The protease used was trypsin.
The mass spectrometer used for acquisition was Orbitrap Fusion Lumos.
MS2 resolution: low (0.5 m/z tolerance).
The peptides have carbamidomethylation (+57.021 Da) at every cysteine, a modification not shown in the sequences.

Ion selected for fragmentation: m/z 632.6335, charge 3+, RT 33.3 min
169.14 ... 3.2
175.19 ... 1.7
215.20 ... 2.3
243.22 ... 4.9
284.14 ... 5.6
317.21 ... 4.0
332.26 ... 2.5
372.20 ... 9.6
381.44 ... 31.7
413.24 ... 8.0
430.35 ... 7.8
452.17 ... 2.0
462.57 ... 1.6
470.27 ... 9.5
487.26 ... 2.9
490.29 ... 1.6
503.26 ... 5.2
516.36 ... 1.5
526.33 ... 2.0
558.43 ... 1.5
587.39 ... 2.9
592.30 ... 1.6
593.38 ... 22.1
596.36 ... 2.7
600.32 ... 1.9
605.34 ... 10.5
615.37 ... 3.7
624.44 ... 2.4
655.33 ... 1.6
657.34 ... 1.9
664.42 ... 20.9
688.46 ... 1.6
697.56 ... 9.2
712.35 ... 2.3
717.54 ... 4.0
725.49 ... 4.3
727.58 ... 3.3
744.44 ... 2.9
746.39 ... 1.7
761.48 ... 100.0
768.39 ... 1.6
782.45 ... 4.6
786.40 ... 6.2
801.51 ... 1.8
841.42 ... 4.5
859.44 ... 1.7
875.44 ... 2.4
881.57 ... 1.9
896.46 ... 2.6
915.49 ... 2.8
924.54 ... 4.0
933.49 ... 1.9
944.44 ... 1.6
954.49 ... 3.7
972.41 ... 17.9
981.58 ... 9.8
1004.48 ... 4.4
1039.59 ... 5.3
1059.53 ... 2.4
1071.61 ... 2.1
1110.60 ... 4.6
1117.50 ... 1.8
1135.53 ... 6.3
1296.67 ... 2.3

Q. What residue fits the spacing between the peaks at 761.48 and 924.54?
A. The distance between the peaks is 163.06, which fits the residue mass of tyrosine (Y), 163.06.

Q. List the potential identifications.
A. LEEMPGEEGYPAYLAAR [99%]

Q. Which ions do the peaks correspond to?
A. 175.19 = y1 +R | 317.21 = y3 +AA | 430.35 = y4 +L | 593.38 = y5 +Y | 664.42 = y6 +A | 761.48 = y7 +P | 381.44 = y7 2+ | 924.54 = y8 +Y | 981.58 = y9 +G | 1110.60 = y10 +E | 1296.67 = y12 +GE | 697.56 = y13 2+ +P | 243.22 = b2 +LE | 372.20 = b3 +E | 503.26 = b4 +M | 600.32 = b5 +P | 657.34 = b6 +G | 786.40 = b7 +E | 915.49 = b8 +E | 972.41 = b9 +G | 1135.53 = b10 +Y | 413.24 = y4-NH3 | 744.44 = y7-NH3 | 954.49 = b9-H2O | 215.20 = a2

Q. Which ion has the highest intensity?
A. Peak m/z 761.48 -> y7: the last 7 residues (PAYLAAR), charge 1+.

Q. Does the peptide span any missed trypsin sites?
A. Zero.

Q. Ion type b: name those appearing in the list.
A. b2, b3, b4, b5, b6, b7, b8, b9 and b10.